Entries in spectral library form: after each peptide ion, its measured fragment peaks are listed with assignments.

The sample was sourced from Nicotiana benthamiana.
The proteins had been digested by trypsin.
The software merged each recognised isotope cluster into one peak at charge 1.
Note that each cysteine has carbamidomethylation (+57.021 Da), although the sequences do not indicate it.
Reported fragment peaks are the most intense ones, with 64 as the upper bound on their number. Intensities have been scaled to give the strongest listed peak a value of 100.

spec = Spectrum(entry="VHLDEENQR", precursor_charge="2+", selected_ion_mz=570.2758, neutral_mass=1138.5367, mz_array=np.array([102.055, 110.071, 115.087, 129.102, 143.082, 147.112, 161.092, 163.029, 164.118, 166.061, 169.857, 171.113, 173.092, 175.119, 178.086, 185.092, 195.076, 201.088, 209.139, 219.938, 220.108, 223.155, 237.135, 245.076, 251.150, 332.209, 339.203, 350.218, 358.850, 398.028, 410.240, 412.659, 417.221, 433.664, 441.171, 481.276, 521.201, 525.735, 533.498, 538.285, 546.262, 561.273, 591.284, 664.356, 675.304, 790.332, 809.323, 883.393, 903.415, 950.455, 1022.463, 1040.475, 1104.507, 1139.541]), intensity_array=np.array([1, 20, 2, 5, 2, 3, 2, 2, 2, 25, 1, 1, 1, 6, 2, 3, 1, 2, 10, 1, 16, 5, 57, 1, 4, 1, 3, 12, 1, 1, 4, 1, 3, 1, 1, 1, 1, 2, 1, 1, 3, 2, 1, 2, 12, 47, 1, 1, 100, 1, 3, 82, 2, 44]), label=["E immonium", "H immonium", "", "", "", "", "", "", "", "", "", "", "", "y1", "", "", "", "", "a2", "", "", "int HL-CO", "b2", "int DE", "int HL", "b3-H2O", "", "b3", "", "", "", "", "y3", "", "", "", "", "", "", "", "y4", "p-H2O(2+)", "", "", "y5", "y6", "", "", "y7", "", "y8-H2O", "y8", "", "p"])
Confidence: 99%

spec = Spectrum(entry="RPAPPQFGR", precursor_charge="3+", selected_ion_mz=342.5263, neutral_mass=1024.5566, mz_array=np.array([111.080, 112.112, 115.087, 120.081, 123.080, 125.096, 129.102, 130.086, 136.076, 141.102, 147.113, 153.091, 155.082, 155.118, 157.133, 158.092, 169.086, 169.097, 169.133, 171.101, 175.119, 181.084, 183.113, 183.149, 195.112, 197.017, 197.128, 199.180, 201.123, 211.094, 211.629, 215.114, 226.118, 232.140, 233.077, 240.134, 249.160, 254.161, 258.144, 267.148, 283.176, 288.203, 294.148, 297.203, 307.188, 325.198, 345.224, 360.026, 379.208, 407.232, 422.251, 490.240, 506.298, 507.266, 527.329, 536.335, 538.250, 569.287, 584.351, 587.292, 604.320, 647.361, 683.449, 701.372]), intensity_array=np.array([17, 2, 3, 31, 2, 13, 8, 3, 5, 5, 8, 11, 2, 7, 2, 5, 2, 4, 2, 11, 17, 3, 2, 2, 4, 2, 3, 3, 2, 2, 19, 4, 3, 11, 3, 2, 3, 20, 3, 3, 2, 6, 5, 5, 7, 100, 14, 22, 39, 4, 10, 16, 2, 13, 3, 5, 7, 16, 30, 4, 32, 4, 10, 4]), label=["", "", "", "F immonium", "", "", "", "", "", "int PA-CO", "", "", "", "", "", "y1-NH3", "", "int PA", "", "", "y1", "", "", "", "int PP", "", "", "", "", "", "b4(2+)", "y2-NH3", "int PQ", "y2", "", "", "", "b2", "", "", "", "", "y5-NH3(2+)", "a3", "b3-H2O", "b3", "", "", "y3", "", "b4", "y4-NH3", "", "y4", "", "", "", "", "", "y5-NH3", "y5", "b6", "", "y6"])
Confidence: 99%

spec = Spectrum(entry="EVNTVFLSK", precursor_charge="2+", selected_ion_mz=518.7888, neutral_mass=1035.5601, mz_array=np.array([101.071, 102.055, 119.049, 120.081, 129.102, 130.086, 136.076, 147.113, 149.045, 157.097, 167.055, 173.128, 175.119, 178.086, 183.113, 185.092, 199.180, 201.123, 211.107, 223.063, 223.107, 227.175, 229.118, 233.092, 234.144, 235.144, 241.154, 249.159, 251.102, 260.197, 281.051, 288.203, 299.061, 322.187, 325.150, 344.976, 347.229, 359.028, 396.155, 396.224, 408.187, 415.036, 426.197, 437.213, 462.233, 494.296, 524.245, 593.365, 622.329, 623.314, 694.412, 737.355, 768.388, 786.376, 791.434, 808.454, 809.372, 810.388, 835.466, 852.383, 855.393, 873.407, 949.435, 1017.541]), intensity_array=np.array([3, 4, 2, 9, 10, 5, 100, 12, 10, 6, 5, 35, 10, 6, 15, 4, 4, 28, 5, 2, 25, 3, 4, 3, 10, 7, 5, 3, 13, 5, 15, 4, 29, 39, 3, 6, 6, 4, 7, 3, 5, 12, 3, 2, 3, 15, 24, 8, 5, 25, 7, 6, 11, 39, 3, 16, 4, 4, 27, 10, 4, 36, 9, 7]), label=["", "a1", "", "F immonium", "y1-H2O", "y1-NH3", "", "y1", "", "", "", "", "", "", "", "", "", "a2", "b2-H2O", "", "", "", "b2", "", "y2", "", "", "", "", "", "", "", "", "", "b3-H2O", "", "y3", "", "", "", "", "", "b4-H2O", "", "", "y4", "", "y5", "", "", "y6", "", "", "", "y7-NH3", "y7", "", "", "", "", "", "", "", ""])
Confidence: 99%

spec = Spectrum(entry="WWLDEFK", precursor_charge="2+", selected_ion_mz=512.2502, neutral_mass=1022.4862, mz_array=np.array([101.060, 102.055, 110.071, 120.081, 123.080, 128.071, 129.102, 130.065, 130.086, 132.081, 134.060, 136.076, 143.118, 146.060, 146.096, 147.113, 159.092, 162.092, 170.060, 173.071, 175.119, 185.092, 199.180, 201.066, 201.124, 203.118, 213.087, 214.098, 229.118, 231.113, 249.159, 263.139, 277.156, 284.124, 284.147, 294.181, 332.160, 345.171, 360.155, 374.134, 383.193, 385.188, 413.181, 431.192, 445.172, 447.187, 449.219, 477.208, 480.262, 494.240, 530.262, 538.252, 544.241, 593.307, 650.368, 651.335, 664.343, 730.320, 793.386, 837.414, 850.408, 876.418, 876.426, 1023.497]), intensity_array=np.array([4, 6, 5, 100, 7, 4, 42, 32, 27, 8, 4, 17, 4, 5, 15, 45, 33, 4, 6, 4, 5, 12, 5, 4, 4, 28, 10, 7, 5, 29, 6, 4, 5, 12, 4, 36, 4, 5, 46, 5, 5, 5, 6, 66, 14, 4, 9, 4, 4, 20, 8, 4, 9, 8, 4, 16, 17, 6, 13, 12, 5, 25, 10, 61]), label=["", "E immonium", "", "F immonium", "", "", "y1-H2O", "", "y1-NH3", "", "", "", "", "", "", "y1", "W immonium", "", "", "", "", "", "", "", "", "", "", "", "", "", "", "", "y2-NH3", "", "", "y2", "", "a2", "", "", "", "", "", "", "", "", "", "", "", "", "", "y4", "int WLDE", "", "", "y5", "", "b5", "", "y6", "", "", "", "p"])
Confidence: 99%